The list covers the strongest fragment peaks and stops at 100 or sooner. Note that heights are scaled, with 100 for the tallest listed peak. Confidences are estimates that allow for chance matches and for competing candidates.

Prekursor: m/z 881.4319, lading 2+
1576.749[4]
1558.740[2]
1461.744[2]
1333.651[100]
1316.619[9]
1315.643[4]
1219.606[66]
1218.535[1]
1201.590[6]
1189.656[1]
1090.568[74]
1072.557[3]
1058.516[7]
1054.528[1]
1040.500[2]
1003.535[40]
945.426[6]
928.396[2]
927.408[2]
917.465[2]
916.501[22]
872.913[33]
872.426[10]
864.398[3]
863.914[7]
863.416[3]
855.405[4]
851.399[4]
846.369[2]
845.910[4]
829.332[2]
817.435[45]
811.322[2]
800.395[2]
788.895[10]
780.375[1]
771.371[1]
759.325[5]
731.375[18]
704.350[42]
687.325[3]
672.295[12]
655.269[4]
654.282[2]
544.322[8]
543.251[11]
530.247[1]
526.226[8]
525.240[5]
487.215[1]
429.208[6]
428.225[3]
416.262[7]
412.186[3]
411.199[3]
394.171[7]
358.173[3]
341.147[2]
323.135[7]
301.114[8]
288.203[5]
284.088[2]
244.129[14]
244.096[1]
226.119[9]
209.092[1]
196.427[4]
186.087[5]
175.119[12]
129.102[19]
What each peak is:
* 175.119 = y1+
* 186.087 = b2+
* 244.129 = int(DK)
* 284.088 = b3-NH3+
* 288.203 = y2+
* 301.114 = b3+
* 358.173 = int(NDK)
* 411.199 = b4-H2O+
* 412.186 = b4-NH3+
* 416.262 = y3+
* 429.208 = b4+
* 487.215 = int(DKNE)
* 525.240 = b5-H2O+
* 526.226 = b5-NH3+
* 543.251 = b5+
* 544.322 = y4+
* 654.282 = b6-H2O+
* 655.269 = b6-NH3+
* 672.295 = b6+
* 687.325 = y5-NH3+
* 704.350 = y5+
* 731.375 = y12++
* 759.325 = b7+
* 780.375 = y13-NH3++
* 788.895 = y13++
* 817.435 = y6+
* 829.332 = b8-NH3+
* 845.910 = y14++
* 872.426 = p-H2O++
* 872.913 = p-NH3++
* 916.501 = y7+
* 927.408 = b9-H2O+
* 928.396 = b9-NH3+
* 945.426 = b9+
* 1003.535 = y8+
* 1040.500 = b10-H2O+
* 1058.516 = b10+
* 1072.557 = y9-H2O+
* 1090.568 = y9+
* 1201.590 = y10-H2O+
* 1218.535 = b11+
* 1219.606 = y10+
* 1315.643 = y11-H2O+
* 1316.619 = y11-NH3+
* 1333.651 = y11+
* 1461.744 = y12+
Peptide matches:
- ANDKNESSVIC(cam)QQLR (0.99)
Error: +1.0 ppm; Matched intensity: 88%; Bonds covered: 14 of 14; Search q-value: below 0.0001; Precursor neutral mass: 1760.849 Da; Residues the ladder does not order: none

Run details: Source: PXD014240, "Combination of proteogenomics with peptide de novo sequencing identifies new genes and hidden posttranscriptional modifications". Species: Sordaria macrospora. Conditions of this sample: strain: R19027 (wild type); genotype: wild type; genome: PRJNA391581; material: mycelium; time: 7 days; medium: BMM liquid medium; method: trypsin digestion, pH 8. The sample was digested using trypsin.